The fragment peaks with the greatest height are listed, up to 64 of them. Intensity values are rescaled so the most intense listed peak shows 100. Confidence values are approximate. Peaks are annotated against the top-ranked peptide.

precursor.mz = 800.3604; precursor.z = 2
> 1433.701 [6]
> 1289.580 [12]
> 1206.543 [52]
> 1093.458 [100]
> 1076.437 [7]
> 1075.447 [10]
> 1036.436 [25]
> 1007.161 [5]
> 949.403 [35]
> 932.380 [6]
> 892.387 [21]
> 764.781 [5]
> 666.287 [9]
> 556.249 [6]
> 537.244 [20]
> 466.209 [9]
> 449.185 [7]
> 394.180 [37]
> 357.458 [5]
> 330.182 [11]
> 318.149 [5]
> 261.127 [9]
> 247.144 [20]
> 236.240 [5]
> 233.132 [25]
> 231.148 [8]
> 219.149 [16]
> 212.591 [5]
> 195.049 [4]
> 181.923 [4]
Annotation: y(3) = 466.209; y(4) = 537.244; y(5) = 666.287; y(7) = 892.387; y(8) = 949.403; y(9) = 1036.436; y(10) = 1093.458; y(11) = 1206.543; b(2) = 247.144; b(3) = 394.180; y(3)-NH3 = 449.185; y(8)-NH3 = 932.380; y(10)-H2O = 1075.447; y(10)-NH3 = 1076.437; y(12)-CH4SO = 1289.580; b(3)-CH4SO = 330.182; a(2) = 219.149; int M[+15.9949]I-CO = 233.132; int M[+15.9949]I = 261.127; int M[+15.9949]IG = 318.149
Call: FVM[+15.9949]IGSGPEEAQM[+31.9898]R (85%)
PTMs: oxidation on M3 and dioxidation on M13; Molecular formula: C66H106N18O24S2; Error: -0.4 ppm; Share of listed intensity explained: 89%; Bond coverage: 9 of 13; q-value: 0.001; Species: Chlorobaculum tepidum; Neutral mass: 1598.706 Da

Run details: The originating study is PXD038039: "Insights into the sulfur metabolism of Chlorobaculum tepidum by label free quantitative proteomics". Source species: Chlorobaculum tepidum TLS. Sample details: material: extracellular sulfur globules; time: 40 hours post incubation. Enzyme: trypsin. Which fragmentation method? HCD.